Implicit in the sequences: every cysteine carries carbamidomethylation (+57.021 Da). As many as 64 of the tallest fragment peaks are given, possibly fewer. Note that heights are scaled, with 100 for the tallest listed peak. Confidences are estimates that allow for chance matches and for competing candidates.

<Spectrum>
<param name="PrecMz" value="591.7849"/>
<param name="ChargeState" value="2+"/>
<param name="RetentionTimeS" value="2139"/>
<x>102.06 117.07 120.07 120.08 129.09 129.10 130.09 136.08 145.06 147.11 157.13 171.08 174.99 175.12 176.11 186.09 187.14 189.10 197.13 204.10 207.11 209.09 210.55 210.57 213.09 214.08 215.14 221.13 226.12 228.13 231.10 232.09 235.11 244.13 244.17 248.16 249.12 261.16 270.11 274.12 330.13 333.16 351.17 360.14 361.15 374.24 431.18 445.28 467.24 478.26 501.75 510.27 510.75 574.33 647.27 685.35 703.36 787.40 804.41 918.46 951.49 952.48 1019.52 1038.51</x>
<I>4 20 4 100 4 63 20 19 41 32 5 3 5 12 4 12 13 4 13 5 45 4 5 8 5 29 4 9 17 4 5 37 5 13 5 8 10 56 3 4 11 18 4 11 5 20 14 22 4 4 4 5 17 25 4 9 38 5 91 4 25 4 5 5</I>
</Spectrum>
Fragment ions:
- 120.08: F immonium
- 804.41: y7
- 129.10: y1-H2O
- 261.16: y2
- 207.11: internal SF-CO
- 145.06: b2
- 703.36: y6
- 232.09: b3
- 147.11: y1
- 214.08: b3-H2O
- 445.28: y4
- 130.09: y1-NH3
- 374.24: y3
- 117.07: a2
- 510.75: y9-H2O++
- 431.18: internal TEEA
- 244.13: y2-NH3
- 360.14: internal TEE
- 330.13: internal EEA
- 249.12: internal FT
- 685.35: y6-H2O
- 221.13: internal FT-CO
- 1038.51: y9
- 235.11: internal SF
- 204.10: a3
- 213.09: internal TE-H2O
- 361.15: b4-H2O
- 231.10: internal TE
- 228.13: internal LN
- 102.06: E immonium
- 467.24: y8-H2O++
Assignment: SGSFTEEALNK
Reliability: 0.99
Modifications: none; Elemental formula: C50H79N13O20; Monoisotopic mass: 1181.5564 Da; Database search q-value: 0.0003; Taxon: Clostridioides difficile; Precursor neutral mass: 1181.555 Da; Order not shown by the fragments: S1-G2

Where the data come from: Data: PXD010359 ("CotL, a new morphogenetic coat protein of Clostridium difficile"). Species of origin: Clostridioides difficile 630. Sample conditions: strain: 630; material: spores; extract: total spore proteins, urea 8 M. Enzymatic digestion was performed using trypsin. Fragmentation by HCD; spectra measured on Q Exactive HF.